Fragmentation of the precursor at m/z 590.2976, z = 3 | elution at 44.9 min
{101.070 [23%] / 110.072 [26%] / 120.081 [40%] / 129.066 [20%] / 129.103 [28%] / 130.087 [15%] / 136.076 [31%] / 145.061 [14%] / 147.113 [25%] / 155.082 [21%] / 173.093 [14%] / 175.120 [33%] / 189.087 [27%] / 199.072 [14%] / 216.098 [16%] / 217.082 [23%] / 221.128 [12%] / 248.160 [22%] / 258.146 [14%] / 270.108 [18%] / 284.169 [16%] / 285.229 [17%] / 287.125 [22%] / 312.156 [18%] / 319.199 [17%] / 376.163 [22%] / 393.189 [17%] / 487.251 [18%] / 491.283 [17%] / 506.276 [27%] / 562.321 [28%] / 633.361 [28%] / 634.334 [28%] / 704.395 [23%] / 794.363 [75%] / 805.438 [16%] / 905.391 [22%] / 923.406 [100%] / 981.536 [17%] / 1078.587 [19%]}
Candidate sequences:
1. DTLNTFGSQTAAATAATK (near certain)
Modifications: none
Elemental formula: C74H121N21O29
Monoisotopic mass: 1767.8639 Da
Error: +4.0 ppm
Explained intensity: 37%
Observed mass: 1767.871 Da
Peaks accounted for: immonium Q (101.070), immonium F (120.081), y1-H2O (129.103), y1-NH3 (130.087), y1 (147.113), a2 (189.087), b2-H2O (199.072), b2 (217.082), y2 (248.160), b3-H2O (312.156), y3 (319.199), y5 (491.283), y6 (562.321), y7 (633.361), y8 (704.395), y9 (805.438)

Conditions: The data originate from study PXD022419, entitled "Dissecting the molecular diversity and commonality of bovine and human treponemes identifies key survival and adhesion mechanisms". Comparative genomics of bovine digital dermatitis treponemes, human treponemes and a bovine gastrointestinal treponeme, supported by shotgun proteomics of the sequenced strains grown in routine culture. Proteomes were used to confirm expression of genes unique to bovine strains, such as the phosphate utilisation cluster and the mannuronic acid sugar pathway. Experimental condition: organism: Treponema sp. T19; material: cell pellet. Digest: trypsin. Data were collected on Q Exactive.